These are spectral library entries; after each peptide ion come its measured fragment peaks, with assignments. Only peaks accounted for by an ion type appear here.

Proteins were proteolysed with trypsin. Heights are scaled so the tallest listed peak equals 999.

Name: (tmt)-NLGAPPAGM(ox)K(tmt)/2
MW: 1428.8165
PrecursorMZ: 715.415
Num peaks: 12
344.214 170 b1
423.233 288 y6^2
429.301 181 a2
457.290 210 b2
523.306 179 y2
557.357 143 a4
585.351 999 b4
587.366 134 y4-64
682.402 152 b5
748.419 125 y5
781.467 181 y6-64
845.474 441 y6
ID confidence: firm, 99%